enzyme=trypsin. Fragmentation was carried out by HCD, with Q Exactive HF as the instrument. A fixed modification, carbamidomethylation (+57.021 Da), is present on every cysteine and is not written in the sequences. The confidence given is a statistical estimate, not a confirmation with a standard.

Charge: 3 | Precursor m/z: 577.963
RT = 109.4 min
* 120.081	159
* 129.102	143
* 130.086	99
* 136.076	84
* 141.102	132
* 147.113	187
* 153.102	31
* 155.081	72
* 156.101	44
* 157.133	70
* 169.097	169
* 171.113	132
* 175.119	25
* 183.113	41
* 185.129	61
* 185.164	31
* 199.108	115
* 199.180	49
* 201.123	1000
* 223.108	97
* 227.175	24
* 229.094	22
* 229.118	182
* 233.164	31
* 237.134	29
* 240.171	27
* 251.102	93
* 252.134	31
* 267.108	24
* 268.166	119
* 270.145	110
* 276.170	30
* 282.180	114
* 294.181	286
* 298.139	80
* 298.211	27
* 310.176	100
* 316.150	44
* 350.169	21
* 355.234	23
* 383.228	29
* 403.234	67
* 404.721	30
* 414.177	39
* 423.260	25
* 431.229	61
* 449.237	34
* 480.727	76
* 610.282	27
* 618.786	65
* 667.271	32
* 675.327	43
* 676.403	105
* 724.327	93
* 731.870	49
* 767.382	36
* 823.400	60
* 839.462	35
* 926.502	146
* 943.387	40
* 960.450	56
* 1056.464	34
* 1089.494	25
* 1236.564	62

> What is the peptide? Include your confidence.
- TPALIFEHVNNSDFK [firm, 99%]

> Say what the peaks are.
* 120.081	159 imm(F)
* 129.102	143 y1-18
* 130.086	99 y1-17
* 136.076	84 ?
* 141.102	132 ?
* 147.113	187 y1
* 153.102	31 ?
* 155.081	72 ?
* 156.101	44 ?
* 157.133	70 ?
* 169.097	169 ?
* 171.113	132 a2
* 175.119	25 ?
* 183.113	41 ?
* 185.129	61 ?
* 185.164	31 ?
* 199.108	115 b2
* 199.180	49 ?
* 201.123	1000 ?
* 223.108	97 ?
* 227.175	24 ?
* 229.094	22 ?
* 229.118	182 ?
* 233.164	31 ?
* 237.134	29 ?
* 240.171	27 ?
* 251.102	93 ?
* 252.134	31 b3-18
* 267.108	24 ?
* 268.166	119 ?
* 270.145	110 b3
* 276.170	30 y2-18
* 282.180	114 int(PAL)
* 294.181	286 y2
* 298.139	80 ?
* 298.211	27 int(ALI)
* 310.176	100 ?
* 316.150	44 ?
* 350.169	21 ?
* 355.234	23 a4
* 383.228	29 b4
* 403.234	67 ?
* 404.721	30 ?
* 414.177	39 int(FEH)
* 423.260	25 ?
* 431.229	61 ?
* 449.237	34 ?
* 480.727	76 y8^2
* 610.282	27 y5
* 618.786	65 y10^2
* 667.271	32 ?
* 675.327	43 y11^2
* 676.403	105 ?
* 724.327	93 y6
* 731.870	49 y12^2
* 767.382	36 y13^2
* 823.400	60 y7
* 839.462	35 ?
* 926.502	146 ?
* 943.387	40 ?
* 960.450	56 y8
* 1056.464	34 ?
* 1089.494	25 y9
* 1236.564	62 y10

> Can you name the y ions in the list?
y1, y2, y5, y6, y7, y8, y9, y10, y11, y12 and y13.

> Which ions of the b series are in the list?
b2, b3 and b4.

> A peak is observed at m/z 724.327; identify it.
The peak at m/z 724.327 is y6: the last 6 residues (NNSDFK), charge 1+.

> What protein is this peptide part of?
Casein kinase II subunit alpha (kin-3, P18334, Caenorhabditis elegans), residues 107 to 121.